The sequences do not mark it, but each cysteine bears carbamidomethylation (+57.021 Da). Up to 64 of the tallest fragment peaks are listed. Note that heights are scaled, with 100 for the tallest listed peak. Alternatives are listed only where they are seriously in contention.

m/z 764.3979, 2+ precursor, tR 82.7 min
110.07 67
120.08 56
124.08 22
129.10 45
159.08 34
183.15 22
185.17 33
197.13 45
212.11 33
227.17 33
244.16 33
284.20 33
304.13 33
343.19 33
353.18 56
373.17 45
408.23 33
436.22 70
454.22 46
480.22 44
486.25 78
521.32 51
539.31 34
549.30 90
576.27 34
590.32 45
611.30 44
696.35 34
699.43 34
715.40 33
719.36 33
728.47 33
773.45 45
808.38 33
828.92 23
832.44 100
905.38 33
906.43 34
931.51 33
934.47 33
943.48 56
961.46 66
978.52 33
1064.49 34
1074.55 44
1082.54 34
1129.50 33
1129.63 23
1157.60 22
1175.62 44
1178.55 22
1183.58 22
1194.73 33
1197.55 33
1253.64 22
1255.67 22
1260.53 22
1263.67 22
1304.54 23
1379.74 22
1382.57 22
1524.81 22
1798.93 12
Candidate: [Gln->pyro-Glu]-QIQTLEIELDSQK
Est. probability: 99%
Other candidates: none found
Elemental formula: C66H110N16O25 | Calculated monoisotopic mass: 1526.7828 Da | Precursor error: -1.0 ppm | Bond coverage: 6 of 12 | Order taken from the database: Q1-Q3, L5-E6, L9-S11, Q12-K13
Peak annotations: 590.32 y5 | 719.36 y6 | 832.44 y7 | 1074.55 y9 | 1175.62 y10 | 353.18 b3 | 454.22 b4 | 696.35 b6 | 1253.64 b11 | 943.48 y8-H2O | 1157.60 y10-H2O | 436.22 b4-H2O | 549.30 b5-H2O

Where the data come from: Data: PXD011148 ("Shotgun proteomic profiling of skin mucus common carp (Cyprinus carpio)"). Species of origin: Cyprinus carpio. Experimental condition: material: skin mucus; treatment: Ichthyophthirius multifiliis exposure by cohabitation; time: 9 days post-exposure; group: exposed 9 days. Enzymatic digestion was performed using trypsin. Note that the instrument was TripleTOF 5600.